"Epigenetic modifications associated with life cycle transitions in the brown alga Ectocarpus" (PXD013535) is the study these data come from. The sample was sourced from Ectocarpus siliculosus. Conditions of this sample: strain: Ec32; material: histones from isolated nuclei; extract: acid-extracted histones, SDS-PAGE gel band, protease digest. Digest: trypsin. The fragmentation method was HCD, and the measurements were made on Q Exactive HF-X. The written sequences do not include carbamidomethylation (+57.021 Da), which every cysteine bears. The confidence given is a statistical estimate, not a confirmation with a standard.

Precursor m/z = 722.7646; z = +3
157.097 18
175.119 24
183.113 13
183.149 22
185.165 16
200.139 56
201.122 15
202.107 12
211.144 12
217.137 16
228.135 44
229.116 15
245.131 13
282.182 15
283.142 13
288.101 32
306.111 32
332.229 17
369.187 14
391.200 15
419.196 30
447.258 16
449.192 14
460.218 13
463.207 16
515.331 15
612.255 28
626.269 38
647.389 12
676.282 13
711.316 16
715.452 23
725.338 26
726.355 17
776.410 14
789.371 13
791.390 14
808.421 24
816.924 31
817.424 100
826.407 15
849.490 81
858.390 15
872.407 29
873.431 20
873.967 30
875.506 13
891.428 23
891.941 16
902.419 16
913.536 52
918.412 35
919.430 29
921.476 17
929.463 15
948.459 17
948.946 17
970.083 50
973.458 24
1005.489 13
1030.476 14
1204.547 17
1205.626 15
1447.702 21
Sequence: NILKGTVFREPIVISNIPR (prob. 90%)
PTMs: none
Monoisotopic mass: 2165.2685 Da
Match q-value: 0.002
Source protein: Isocitrate dehydrogenase [NADP] (Esi_0048_0101, D7G2Q2)
Fragment ions:
175.119 → y1
200.139 → a2
228.135 → b2
647.389 → y11(2+)
849.490 → y15(2+)
913.536 → y16(2+)
970.083 → y17(2+)